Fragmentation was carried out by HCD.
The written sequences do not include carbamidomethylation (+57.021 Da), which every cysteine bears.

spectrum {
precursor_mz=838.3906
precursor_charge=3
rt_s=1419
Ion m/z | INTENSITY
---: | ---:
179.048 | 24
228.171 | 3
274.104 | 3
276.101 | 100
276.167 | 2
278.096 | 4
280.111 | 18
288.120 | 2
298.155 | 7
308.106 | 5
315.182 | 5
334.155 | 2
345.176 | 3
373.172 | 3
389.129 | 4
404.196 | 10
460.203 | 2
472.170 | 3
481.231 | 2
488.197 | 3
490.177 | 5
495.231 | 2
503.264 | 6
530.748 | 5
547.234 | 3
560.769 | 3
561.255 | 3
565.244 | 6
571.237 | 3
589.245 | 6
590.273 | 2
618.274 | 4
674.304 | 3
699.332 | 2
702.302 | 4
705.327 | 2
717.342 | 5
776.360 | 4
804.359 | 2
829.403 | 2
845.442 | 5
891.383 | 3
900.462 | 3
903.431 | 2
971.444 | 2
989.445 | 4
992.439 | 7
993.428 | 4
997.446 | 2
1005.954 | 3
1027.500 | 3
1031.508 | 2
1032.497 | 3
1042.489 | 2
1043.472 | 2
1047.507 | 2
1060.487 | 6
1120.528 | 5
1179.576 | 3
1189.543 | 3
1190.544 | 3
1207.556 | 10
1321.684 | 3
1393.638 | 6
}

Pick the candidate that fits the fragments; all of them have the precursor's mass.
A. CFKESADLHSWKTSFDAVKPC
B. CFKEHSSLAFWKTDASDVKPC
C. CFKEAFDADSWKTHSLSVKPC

B, CFKEHSSLAFWKTDASDVKPC. The b and y ion matches total 7 for A, 20 for B and 7 for C.

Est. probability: 0.99
Peaks accounted for: 179.048 [y1], 228.171 [VK internal], 274.104 [DAS internal], 276.101 [y2], 280.111 [a2], 288.120 [TDA internal], 308.106 [b2], 315.182 [WK internal], 334.155 [FW internal], 345.176 [KTD internal], 373.172 [ASDV internal], 389.129 [DASD internal], 404.196 [y3], 495.231 [b8^2], 503.264 [y4], 530.748 [b9^2], 547.234 [b4-18], 560.769 [y10^2], 565.244 [b4], 674.304 [a5], 702.302 [b5], 705.327 [y6], 776.360 [y7], 891.383 [y8], 971.444 [b8-18], 989.445 [b8], 992.439 [y9], 997.446 [b17-17^2], 1005.954 [b17^2], 1032.497 [a9], 1060.487 [b9], 1120.528 [y10], 1189.543 [b10-18], 1190.544 [b10-18 iso1], 1207.556 [b10], 1393.638 [b11]